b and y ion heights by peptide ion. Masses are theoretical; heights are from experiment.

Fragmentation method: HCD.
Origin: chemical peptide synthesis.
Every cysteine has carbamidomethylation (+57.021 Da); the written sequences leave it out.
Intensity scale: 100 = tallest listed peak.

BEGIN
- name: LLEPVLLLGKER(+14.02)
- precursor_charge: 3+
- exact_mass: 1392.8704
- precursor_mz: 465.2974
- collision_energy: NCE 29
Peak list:
189.1346(9) [y1]
227.1754(41) [b2]
252.1505(1) [y4++]
308.6925(6) [y5++]
318.1772(2) [y2]
356.2180(3) [b3]
365.2345(9) [y6++]
421.7766(18) [y7++]
446.2722(6) [y3]
471.3108(12) [y8++]
503.2936(45) [y4]
519.8372(100) [y9++]
552.3392(5) [b5]
584.3585(29) [y10++]
616.3777(51) [y5]
640.9005(17) [y11++]
665.4232(4) [b6]
729.4617(37) [y6]
842.5458(28) [y7]
941.6143(9) [y8]
1038.6670(9) [y9]
END

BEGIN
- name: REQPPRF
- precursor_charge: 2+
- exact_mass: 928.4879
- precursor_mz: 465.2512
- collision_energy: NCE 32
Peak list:
166.0863(18) [y1]
286.1510(26) [b2]
382.7117(55) [b6++]
414.2096(100) [b3]
511.2623(13) [b4]
516.2929(34) [y4]
644.3515(35) [y5]
773.3940(27) [y6]
END

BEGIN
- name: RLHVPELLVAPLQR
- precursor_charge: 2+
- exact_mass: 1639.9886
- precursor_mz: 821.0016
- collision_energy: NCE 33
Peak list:
175.1190(60) [y1]
303.1775(6) [y2]
407.2514(8) [b3]
423.2532(9) [b7++]
479.7953(11) [b8++]
506.3198(21) [b4]
513.3143(13) [y4]
564.8480(7) [b10++]
584.3515(6) [y5]
732.4152(20) [b6]
796.5040(6) [y7]
909.5880(21) [y8]
958.5833(12) [b8]
1057.6517(20) [b9]
1128.6888(52) [b10]
1135.6833(100) [y10]
1371.8107(17) [y12]
1466.8842(20) [b13]
1484.8948(24) [y13]
END

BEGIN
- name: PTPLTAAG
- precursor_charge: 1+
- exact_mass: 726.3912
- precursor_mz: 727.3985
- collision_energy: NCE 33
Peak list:
147.0764(10) [y2]
199.1077(33) [b2]
296.1605(16) [b3]
319.1612(30) [y4]
409.2445(36) [b4]
510.2922(18) [b5]
529.2980(100) [y6]
581.3293(17) [b6]
END

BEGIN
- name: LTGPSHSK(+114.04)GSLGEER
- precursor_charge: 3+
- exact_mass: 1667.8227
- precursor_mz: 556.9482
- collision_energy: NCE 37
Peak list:
175.1190(33) [y1]
215.1390(25) [b2]
304.1616(53) [y2]
433.2041(5) [y3]
490.2256(55) [y4]
603.3097(21) [y5]
607.2996(55) [y10++]
650.8157(15) [y11++]
690.3417(42) [y6]
699.3420(49) [y12++]
727.8528(97) [y13++]
747.3632(89) [y7]
778.3766(73) [y14++]
989.5010(41) [y8]
1076.5331(100) [y9]
1213.5920(18) [y10]
1300.6240(17) [y11]
END

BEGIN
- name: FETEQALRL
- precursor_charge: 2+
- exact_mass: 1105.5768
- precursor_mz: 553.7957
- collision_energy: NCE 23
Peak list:
132.1019(2) [y1]
277.1183(56) [b2]
288.2030(14) [y2]
378.1660(10) [b3]
401.2871(9) [y3]
415.7402(12) [y7++]
472.3242(16) [y4]
480.2614(2) [y8++]
488.2484(22) [b8++]
507.2086(4) [b4]
600.3828(24) [y5]
635.2672(3) [b5]
706.3043(4) [b6]
729.4254(20) [y6]
819.3883(4) [b7]
830.4730(100) [y7]
959.5156(9) [y8]
975.4894(2) [b8]
END

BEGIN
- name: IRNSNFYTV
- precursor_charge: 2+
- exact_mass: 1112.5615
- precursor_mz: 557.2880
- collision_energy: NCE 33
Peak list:
118.0863(14) [y1]
219.1339(56) [y2]
270.1924(4) [b2]
293.1588(5) [b5++]
366.6930(6) [b6++]
382.1973(1) [y3]
384.2354(2) [b3]
471.2674(3) [b4]
498.7485(8) [b8++]
585.3104(51) [b5]
732.3787(100) [b6]
895.4421(56) [b7]
996.4897(10) [b8]
END

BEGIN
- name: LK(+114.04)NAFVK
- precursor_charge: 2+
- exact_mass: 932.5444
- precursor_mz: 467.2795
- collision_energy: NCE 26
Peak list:
147.1128(70) [y1]
246.1812(30) [y2]
356.2292(12) [b2]
393.2496(8) [y3]
464.2867(12) [y4]
541.3093(12) [b4]
578.3297(100) [y5]
688.3777(26) [b5]
787.4461(37) [b6]
820.4676(44) [y6]
END

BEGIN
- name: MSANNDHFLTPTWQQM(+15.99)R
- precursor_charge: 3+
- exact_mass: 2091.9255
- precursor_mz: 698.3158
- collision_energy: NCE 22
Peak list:
219.0798(10) [b2]
382.6790(10) [y5++]
450.2129(10) [y3]
481.7293(100) [y7++]
515.7242(5) [b9++]
532.2531(15) [y8++]
566.2480(25) [b10++]
578.2715(15) [y4]
665.2982(5) [b12++]
764.3508(15) [y5]
865.3985(5) [y6]
902.4152(5) [y14++]
937.9338(20) [y15++]
962.4512(40) [y7]
981.4498(30) [y16++]
1030.4410(10) [b9]
1063.4989(5) [y8]
1131.4888(30) [b10]
END

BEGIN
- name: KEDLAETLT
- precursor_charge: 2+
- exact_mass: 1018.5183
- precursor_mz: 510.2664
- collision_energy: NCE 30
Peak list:
120.0655(89) [y1]
233.1496(23) [y2]
258.1448(5) [b2]
279.1501(2) [b5++]
334.1973(2) [y3]
343.6714(4) [b6++]
373.1718(7) [b3]
394.1953(8) [b7++]
463.2399(1) [y4]
486.2558(13) [b4]
557.2930(26) [b5]
686.3356(46) [b6]
787.3832(100) [b7]
900.4673(38) [b8]
END

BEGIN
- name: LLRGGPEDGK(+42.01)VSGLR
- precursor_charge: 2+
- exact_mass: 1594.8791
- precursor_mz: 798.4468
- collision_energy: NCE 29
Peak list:
175.1190(20) [y1]
227.1754(4) [b2]
288.2030(2) [y2]
345.2245(8) [y3]
383.2765(17) [b3]
432.2565(4) [y4]
531.3250(3) [y5]
685.3628(4) [y13++]
723.4148(10) [b7]
741.9048(3) [y14++]
758.4519(100) [y7]
838.4418(94) [b8]
873.4789(15) [y8]
1065.5687(10) [b10]
1099.5742(4) [y10]
1156.5957(8) [y11]
1164.6372(13) [b11]
1213.6172(34) [y12]
1308.6907(4) [b13]
1421.7747(11) [b14]
END